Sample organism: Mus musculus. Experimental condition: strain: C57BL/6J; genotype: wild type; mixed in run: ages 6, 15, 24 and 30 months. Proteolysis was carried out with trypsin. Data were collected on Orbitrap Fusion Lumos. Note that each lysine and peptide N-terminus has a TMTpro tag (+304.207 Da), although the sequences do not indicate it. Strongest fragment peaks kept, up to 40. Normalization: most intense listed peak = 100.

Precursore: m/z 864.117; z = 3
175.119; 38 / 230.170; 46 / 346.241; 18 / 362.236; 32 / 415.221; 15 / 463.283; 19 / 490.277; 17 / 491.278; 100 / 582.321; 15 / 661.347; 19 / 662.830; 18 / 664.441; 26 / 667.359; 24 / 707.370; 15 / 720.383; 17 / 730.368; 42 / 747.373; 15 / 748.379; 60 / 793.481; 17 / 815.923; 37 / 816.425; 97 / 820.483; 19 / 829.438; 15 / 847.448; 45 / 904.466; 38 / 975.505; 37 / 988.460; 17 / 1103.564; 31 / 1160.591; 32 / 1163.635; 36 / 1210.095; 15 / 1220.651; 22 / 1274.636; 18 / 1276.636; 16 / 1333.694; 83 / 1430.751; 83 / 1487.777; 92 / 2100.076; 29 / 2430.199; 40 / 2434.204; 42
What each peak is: y1 +R (175.119); y3 +GK (664.441); y4 +E (793.481); y6^2 +GE (490.277); y8 +PS (1163.635); y8^2 (582.321); y9 +G (1220.651); y10 +P(ox) (1333.694); y10^2 (667.359); y11 +P (1430.751); y12 +G (1487.777); y19 (2100.076); b1 +G (362.236); b2 +E (491.278); b4 +P(ox)G (661.347); b5 +S (748.379); b6 +V (847.448); b7 +G (904.466); b8 +A (975.505); b9 +Q (1103.564); b10 +G (1160.591); y11-NH3^2 (707.370); b5-H2O (730.368); b6-H2O (829.438); a2 (463.283); a5 (720.383)
Ranked matches:
* GEP(ox)GSVGAQGPP(ox)GPSGEEGKR | 75%
* other | 25%
Precursor neutral mass: 2589.329 Da